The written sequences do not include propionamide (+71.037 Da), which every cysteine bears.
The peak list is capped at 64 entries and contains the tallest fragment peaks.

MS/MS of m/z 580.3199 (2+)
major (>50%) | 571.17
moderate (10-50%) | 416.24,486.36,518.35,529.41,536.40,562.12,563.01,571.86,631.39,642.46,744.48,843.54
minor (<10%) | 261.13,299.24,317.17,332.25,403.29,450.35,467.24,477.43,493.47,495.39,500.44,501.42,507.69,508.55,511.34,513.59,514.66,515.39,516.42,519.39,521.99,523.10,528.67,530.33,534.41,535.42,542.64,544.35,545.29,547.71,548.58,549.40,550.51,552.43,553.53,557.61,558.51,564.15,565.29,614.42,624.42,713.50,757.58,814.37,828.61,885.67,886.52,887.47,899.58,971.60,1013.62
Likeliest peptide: STQVILDAANK (0.99)
Elemental formula: C49H86N14O18 | Mass error: +0.7 ppm | Bond coverage: 9 of 10 | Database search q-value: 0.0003 | From protein: ATP-dependent DNA helicase PcrA (pcrA, Q18D66) | Position in protein: 283-293 | Protein's organism: Clostridioides difficile | Neutral mass: 1158.625 Da
Peaks accounted for: {"571.17": "p-18^2", "744.48": "y7", "631.39": "y6", "518.35": "y5", "529.41": "b5", "843.54": "y8", "416.24": "b4", "486.36": "y9^2", "642.46": "b6", "477.43": "y9-18^2", "899.58": "b9", "403.29": "y4", "971.60": "y9", "317.17": "b3", "757.58": "b7", "261.13": "y2", "624.42": "b6-18", "511.34": "b5-18", "828.61": "b8", "332.25": "y3", "530.33": "b5+i", "1013.62": "b10", "519.39": "y5+i", "299.24": "b3-18"}

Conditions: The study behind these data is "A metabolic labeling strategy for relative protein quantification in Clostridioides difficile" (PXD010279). Organism(s): Clostridioides difficile 630. Sample details: strain: 630Δerm; material: cells; extract: cytosolic protein fraction; medium: brain heart infusion (BHI) complex medium; time: late exponential phase; internal standard: 15N-labelled cells grown on 15N-CDCM. Digested with trypsin. The instrument in this experiment was LTQ Orbitrap Velos; ions were fragmented by CID. Expect fragment mass errors of up to 0.5 m/z.